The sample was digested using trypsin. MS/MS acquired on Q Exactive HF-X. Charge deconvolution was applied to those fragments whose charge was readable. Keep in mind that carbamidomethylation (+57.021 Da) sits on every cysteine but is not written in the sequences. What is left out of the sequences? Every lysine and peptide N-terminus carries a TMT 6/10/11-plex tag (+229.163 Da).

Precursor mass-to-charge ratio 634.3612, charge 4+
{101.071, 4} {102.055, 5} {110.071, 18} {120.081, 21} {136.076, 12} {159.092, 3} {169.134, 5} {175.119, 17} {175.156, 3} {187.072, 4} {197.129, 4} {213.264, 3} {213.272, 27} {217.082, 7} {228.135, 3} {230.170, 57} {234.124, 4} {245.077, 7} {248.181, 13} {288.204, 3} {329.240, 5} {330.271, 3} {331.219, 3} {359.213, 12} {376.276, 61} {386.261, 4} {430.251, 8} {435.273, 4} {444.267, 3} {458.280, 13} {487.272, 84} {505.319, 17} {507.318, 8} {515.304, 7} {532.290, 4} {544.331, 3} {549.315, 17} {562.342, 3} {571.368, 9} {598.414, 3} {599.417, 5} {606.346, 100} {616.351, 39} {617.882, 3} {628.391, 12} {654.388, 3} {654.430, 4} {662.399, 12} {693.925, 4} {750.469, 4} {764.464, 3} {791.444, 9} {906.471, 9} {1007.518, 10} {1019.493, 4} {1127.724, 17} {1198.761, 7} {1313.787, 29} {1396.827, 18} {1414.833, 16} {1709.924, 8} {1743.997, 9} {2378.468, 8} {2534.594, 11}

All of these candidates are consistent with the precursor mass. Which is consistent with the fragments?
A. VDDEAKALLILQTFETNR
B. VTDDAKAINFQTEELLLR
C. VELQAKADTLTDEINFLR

VELQAKADTLTDEINFLR, labeled C. Matched b and y fragment ions: 3 for A, 3 for B and 17 for C.

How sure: confident, 99%
Fragment assignments:
230.17  cleaved tag
1313.79  b8
120.08  F immonium
1396.83  b9-H2O
1127.72  b6
549.32  y4
175.12  y1
1414.83  b9
458.28  b2
662.40  y5
1007.52  y8
1744.00  b12
791.44  y6
906.47  y7
571.37  b3
1198.76  b7
102.06  E immonium
329.24  b1
532.29  y4-NH3
435.27  y3
101.07  Q immonium
764.46  b10 2+
544.33  internal-KAD
288.20  y2